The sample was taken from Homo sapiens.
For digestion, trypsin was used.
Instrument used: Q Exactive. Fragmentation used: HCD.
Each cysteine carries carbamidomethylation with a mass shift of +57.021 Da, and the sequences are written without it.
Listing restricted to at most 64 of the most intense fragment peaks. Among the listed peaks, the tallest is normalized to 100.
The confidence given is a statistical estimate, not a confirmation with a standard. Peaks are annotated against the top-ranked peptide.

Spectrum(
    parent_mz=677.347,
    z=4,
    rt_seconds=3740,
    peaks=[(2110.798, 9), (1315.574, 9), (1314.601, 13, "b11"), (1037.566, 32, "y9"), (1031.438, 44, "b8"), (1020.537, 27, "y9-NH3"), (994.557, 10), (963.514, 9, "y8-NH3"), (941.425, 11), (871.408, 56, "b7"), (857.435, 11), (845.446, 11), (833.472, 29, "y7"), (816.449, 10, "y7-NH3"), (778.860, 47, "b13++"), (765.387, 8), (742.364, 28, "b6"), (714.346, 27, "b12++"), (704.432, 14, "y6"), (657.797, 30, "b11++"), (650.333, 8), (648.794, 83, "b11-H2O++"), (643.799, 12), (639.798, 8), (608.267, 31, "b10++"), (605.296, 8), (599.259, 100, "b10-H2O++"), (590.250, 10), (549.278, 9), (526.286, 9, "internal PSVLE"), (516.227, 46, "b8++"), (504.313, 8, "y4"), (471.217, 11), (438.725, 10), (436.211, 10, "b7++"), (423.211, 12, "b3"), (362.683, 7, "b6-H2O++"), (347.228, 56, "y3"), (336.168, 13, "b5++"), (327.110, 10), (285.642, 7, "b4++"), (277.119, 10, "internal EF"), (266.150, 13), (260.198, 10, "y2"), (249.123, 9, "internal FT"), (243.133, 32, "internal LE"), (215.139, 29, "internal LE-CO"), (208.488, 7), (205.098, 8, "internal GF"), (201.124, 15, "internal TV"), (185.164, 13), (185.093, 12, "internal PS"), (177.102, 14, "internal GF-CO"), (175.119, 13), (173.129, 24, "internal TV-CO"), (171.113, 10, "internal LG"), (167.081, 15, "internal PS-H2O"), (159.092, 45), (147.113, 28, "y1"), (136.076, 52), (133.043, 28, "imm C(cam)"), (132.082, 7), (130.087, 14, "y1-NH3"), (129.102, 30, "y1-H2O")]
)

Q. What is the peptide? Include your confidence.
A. RHEFTAECPSVLELGFETVR[Deamidated]SLK, probability 90%

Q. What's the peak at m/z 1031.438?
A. The annotation at m/z 1031.438 is b8, which stands for the first 8 residues (RHEFTAEC), charge 1+.

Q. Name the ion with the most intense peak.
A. Assignment for m/z 599.259: b10-H2O++, i.e. the first 10 residues (RHEFTAECPS), charge 2+ after loss of water.

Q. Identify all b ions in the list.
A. b3, b4, b5, b6, b7, b8, b10, b11, b12 and b13.